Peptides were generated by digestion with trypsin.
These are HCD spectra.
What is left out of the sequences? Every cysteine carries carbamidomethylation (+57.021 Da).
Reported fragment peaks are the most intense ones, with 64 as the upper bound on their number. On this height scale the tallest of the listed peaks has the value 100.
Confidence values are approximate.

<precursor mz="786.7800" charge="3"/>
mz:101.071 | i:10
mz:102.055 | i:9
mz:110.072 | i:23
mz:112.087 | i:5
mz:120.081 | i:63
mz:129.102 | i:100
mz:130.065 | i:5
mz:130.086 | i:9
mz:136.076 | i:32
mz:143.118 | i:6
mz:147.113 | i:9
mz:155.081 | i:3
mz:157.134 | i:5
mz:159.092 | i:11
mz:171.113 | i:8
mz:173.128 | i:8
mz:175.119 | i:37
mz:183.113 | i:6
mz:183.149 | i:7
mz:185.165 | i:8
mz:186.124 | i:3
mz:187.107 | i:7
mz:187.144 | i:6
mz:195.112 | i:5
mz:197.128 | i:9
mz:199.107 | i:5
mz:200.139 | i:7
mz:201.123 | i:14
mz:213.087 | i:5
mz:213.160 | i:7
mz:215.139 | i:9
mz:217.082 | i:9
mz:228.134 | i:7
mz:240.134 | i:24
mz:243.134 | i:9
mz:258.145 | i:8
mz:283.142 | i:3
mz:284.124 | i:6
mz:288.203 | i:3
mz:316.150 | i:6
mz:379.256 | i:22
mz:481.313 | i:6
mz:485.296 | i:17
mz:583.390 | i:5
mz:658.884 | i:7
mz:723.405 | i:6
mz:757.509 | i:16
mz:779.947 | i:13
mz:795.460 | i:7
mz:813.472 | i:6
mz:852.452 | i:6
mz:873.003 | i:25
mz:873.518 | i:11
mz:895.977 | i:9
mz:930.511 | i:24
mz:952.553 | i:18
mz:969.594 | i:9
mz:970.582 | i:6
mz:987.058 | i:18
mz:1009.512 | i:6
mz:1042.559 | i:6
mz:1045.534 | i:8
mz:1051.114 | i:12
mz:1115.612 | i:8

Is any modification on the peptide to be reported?
No.

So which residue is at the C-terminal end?
R = arginine.

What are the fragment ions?
mz,ion
102.055,immonium E
112.087,immonium R-NH3
120.081,immonium F
173.128,SI-CO internal
175.119,y(1)
183.113,SI-H2O internal
185.165,VI-CO internal
187.107,SV internal
201.123,SI internal
213.087,PD internal
213.160,VI internal
215.139,IE-CO internal
240.134,b(2)-H2O
243.134,IE internal
258.145,b(2)
316.150,LDS internal
379.256,y(6)(2+)
481.313,b(4)-H2O
485.296,y(8)(2+)
658.884,y(11)(2+)
723.405,y(12)(2+)
757.509,y(6)
779.947,y(13)(2+)
873.003,y(15)(2+)
930.511,y(16)(2+)
952.553,y(8)-NH3
969.594,y(8)
987.058,y(17)(2+)
1042.559,b(9)
1051.114,y(18)(2+)
1115.612,y(19)(2+)

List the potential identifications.
KEKLDSVIEFSIPDSLLIRR (fairly confident)

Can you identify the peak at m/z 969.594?
It is y(8) at m/z 969.594: the last 8 residues (PDSLLIRR), charge 1+.

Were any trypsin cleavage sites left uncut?
It contains 3, located after K1, K3 and R19.

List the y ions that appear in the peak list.
y1, y6, y8, y11, y12, y13, y15, y16, y17, y18 and y19.

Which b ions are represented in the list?
b2 and b9.